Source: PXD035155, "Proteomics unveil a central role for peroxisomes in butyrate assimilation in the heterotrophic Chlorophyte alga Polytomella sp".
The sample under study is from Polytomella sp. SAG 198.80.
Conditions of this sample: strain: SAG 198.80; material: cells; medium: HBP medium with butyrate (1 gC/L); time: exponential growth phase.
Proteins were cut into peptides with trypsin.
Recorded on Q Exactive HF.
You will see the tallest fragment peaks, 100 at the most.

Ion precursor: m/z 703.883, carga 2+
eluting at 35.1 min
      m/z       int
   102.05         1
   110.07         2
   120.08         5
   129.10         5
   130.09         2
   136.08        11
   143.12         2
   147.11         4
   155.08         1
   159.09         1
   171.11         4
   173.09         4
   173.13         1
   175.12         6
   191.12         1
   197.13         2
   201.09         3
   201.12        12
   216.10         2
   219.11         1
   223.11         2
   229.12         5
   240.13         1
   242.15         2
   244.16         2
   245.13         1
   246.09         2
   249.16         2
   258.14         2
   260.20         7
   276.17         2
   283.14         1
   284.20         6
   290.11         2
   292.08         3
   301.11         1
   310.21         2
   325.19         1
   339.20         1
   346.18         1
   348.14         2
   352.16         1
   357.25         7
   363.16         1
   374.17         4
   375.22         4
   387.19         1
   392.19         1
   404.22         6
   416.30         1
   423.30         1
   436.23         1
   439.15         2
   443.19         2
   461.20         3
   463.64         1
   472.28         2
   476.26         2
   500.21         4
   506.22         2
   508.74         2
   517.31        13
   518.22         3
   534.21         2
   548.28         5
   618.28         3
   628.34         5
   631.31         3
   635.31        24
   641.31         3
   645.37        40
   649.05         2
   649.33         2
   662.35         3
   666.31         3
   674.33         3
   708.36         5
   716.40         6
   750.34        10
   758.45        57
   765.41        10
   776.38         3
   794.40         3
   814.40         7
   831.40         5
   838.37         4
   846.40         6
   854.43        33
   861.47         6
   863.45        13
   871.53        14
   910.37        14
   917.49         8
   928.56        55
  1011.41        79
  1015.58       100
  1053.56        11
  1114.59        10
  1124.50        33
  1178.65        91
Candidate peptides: {"EVYSGLLQLQTR": "very strong"}
PTMs: none
Chemical formula: C62H103N17O20
Calculated mass: 1405.7565 Da
Matched intensity: 52%
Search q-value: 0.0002
Neutral mass: 1405.751 Da
Ions assigned: 175.12 [y1+], 276.17 [y2+], 404.22 [y3+], 517.31 [y4+], 645.37 [y5+], 758.45 [y6+], 871.53 [y7+], 928.56 [y8+], 1015.58 [y9+], 1178.65 [y10+], 229.12 [b2+], 387.19 [y3-NH3+], 628.34 [y5-NH3+], 374.17 [b3-H2O+], 461.20 [b4-H2O+], 518.22 [b5-H2O+], 631.31 [b6-H2O+], 102.05 [a1+], 201.12 [a2+], 143.12 [internal GL-CO], 171.11 [internal GL], 240.13 [internal SGL-H2O], 242.15 [internal LQ], 258.14 [internal SGL], 284.20 [internal GLL], 136.08 [Y immonium]